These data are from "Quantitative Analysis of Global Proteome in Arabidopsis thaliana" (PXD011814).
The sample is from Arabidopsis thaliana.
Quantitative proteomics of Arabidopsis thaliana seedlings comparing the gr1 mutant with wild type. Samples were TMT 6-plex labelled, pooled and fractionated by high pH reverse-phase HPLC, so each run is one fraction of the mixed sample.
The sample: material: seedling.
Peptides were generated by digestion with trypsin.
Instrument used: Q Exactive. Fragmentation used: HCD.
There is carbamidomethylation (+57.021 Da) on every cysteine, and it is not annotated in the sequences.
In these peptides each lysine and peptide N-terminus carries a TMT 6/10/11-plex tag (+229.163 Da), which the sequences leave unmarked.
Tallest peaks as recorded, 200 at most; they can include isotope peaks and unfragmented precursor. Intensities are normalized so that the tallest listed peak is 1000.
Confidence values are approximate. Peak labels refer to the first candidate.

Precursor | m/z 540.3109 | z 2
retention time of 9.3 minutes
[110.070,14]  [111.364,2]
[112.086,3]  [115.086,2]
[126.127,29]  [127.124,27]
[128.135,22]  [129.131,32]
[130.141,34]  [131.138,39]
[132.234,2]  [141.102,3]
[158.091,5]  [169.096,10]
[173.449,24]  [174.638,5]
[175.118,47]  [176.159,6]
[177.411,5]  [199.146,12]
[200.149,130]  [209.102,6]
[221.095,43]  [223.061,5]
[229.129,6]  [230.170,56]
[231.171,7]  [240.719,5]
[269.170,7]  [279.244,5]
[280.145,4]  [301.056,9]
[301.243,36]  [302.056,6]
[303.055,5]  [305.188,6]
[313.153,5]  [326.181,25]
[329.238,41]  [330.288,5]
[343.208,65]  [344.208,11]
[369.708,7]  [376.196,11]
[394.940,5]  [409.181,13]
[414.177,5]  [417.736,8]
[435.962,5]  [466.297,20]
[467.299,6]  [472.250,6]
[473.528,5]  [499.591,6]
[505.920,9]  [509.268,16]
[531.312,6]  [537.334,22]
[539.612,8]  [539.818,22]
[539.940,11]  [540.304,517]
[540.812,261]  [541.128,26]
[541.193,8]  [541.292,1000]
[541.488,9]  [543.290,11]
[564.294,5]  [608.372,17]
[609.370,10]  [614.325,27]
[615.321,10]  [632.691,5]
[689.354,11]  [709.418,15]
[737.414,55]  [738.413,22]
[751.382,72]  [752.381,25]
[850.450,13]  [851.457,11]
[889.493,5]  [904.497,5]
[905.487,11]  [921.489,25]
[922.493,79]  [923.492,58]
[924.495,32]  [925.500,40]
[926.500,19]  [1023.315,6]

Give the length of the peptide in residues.
8 amino acid residues.

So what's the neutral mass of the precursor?
It comes to 1078.607 Da, via (m/z − 1.00728) × 2.

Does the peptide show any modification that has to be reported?
No reportable modification.

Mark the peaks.
175.118 = y1, 343.208 = y3, 472.250 = y4, 543.290 = y5, 614.325 = y6, 751.382 = y7, 376.196 = y7(2+), 329.238 = b1, 466.297 = b2, 537.334 = b3, 608.372 = b4, 737.414 = b5, 417.736 = b6(2+), 158.091 = y1-NH3, 229.129 = y2-NH3, 326.181 = y3-NH3, 301.243 = a1, 709.418 = a5, 141.102 = internal-PA-CO, 169.096 = internal-PA, 209.102 = internal-HA, 409.181 = internal-HAAE, 110.070 = imm. H, 112.086 = imm. R-NH3, 230.170 = cleaved tag, 126.127 = tag reporter, 127.124 = tag reporter, 128.135 = tag reporter, 129.131 = tag reporter, 130.141 = tag reporter, 131.138 = tag reporter, 231.171 = cleaved tag+i, 467.299 = b2+i, 738.413 = b5+i, 752.381 = y7+i

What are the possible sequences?
VHAAEPAR 99%

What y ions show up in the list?
y1, y3, y4, y5, y6 and y7.

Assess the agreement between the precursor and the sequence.
We calculate m/z 540.3116, so the error is -1.3 ppm.

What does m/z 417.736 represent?
For m/z 417.736, the assignment is b6(2+): the first 6 residues (VHAAEP), charge 2+.